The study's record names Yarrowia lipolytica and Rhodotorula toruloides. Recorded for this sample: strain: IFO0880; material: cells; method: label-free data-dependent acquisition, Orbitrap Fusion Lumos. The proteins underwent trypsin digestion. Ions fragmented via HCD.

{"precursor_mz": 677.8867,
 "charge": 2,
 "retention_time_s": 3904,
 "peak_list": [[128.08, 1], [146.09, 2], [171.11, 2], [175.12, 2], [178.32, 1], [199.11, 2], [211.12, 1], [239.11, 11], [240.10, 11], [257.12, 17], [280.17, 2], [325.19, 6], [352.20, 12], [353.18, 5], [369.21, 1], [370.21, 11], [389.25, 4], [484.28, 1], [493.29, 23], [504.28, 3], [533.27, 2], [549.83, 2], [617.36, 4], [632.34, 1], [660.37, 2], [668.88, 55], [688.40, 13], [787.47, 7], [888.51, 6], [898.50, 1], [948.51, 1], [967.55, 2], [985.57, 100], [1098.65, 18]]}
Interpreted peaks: 175.12 (y1); 389.25 (y3); 504.28 (y4); 617.36 (y5); 688.40 (y6); 787.47 (y7); 888.51 (y8); 985.57 (y9); 493.29 (y9^2); 1098.65 (y10); 549.83 (y10^2); 257.12 (b2); 370.21 (b3); 967.55 (y9-H2O); 484.28 (y9-H2O^2); 239.11 (b2-H2O); 240.10 (b2-NH3); 352.20 (b3-H2O); 353.18 (b3-NH3); 948.51 (b9-H2O); 668.88 (precursor-H2O^2); 171.11 (internal-VA); 199.11 (internal-PT); 369.21 (internal-PTVA)
Call: QQIPTVALDTLR, secure
Chemical formula: C59H103N17O19; Theoretical neutral mass: 1353.7616 Da; Mass error: -2.0 ppm; Backbone bonds with an ion: 9 of 11; Observed mass: 1353.759 Da; Order not fixed by the main ion series: T10-L11